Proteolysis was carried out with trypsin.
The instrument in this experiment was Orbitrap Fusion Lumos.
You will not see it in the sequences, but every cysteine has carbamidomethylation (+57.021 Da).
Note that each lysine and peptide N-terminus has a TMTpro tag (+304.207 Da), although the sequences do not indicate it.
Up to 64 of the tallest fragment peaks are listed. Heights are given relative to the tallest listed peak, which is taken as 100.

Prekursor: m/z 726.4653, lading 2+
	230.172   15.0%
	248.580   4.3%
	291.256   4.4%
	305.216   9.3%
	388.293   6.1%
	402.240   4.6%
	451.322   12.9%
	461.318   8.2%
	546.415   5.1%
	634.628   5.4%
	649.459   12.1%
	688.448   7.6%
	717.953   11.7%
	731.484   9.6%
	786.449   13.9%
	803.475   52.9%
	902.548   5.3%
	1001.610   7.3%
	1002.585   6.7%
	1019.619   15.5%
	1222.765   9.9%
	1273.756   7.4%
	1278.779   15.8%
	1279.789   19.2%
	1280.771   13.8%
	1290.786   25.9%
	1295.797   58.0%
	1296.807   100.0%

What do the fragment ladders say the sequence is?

The precursor sits at m/z 726.4653 with charge 2+, so the neutral mass is 1450.916 Da.

Start at 1.007 (a proton) and follow the b series from the N-terminus:
b1 461.318: +460.311 = R with the terminal +304.21
b3 688.448: +227.130 = a mass that would fit A + R, or L/I + N, or Q + V
b4 803.475: +115.027 = D
b5 902.548: +99.073 = V
b6 1001.610: +99.062 = V
From the final b ion to the full peptide (MH+, water subtracted): 432.30 = K(+304.21)

That gives R[gap 227.130]DVVK; these steps do not settle the rest.

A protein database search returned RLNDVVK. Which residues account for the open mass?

LN weighs 227.127, for the gap of 227.130.
Its calculated mass is 1450.912 Da, and the precursor gives 1450.916.

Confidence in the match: 0.95
Annotation: 305.216 -> cleaved tag; 402.240 -> b4++; 451.322 -> y1; 461.318 -> b1; 649.459 -> y3; 688.448 -> b3; 717.953 -> precursor-NH3++; 786.449 -> b4-NH3; 803.475 -> b4; 902.548 -> b5; 1001.610 -> b6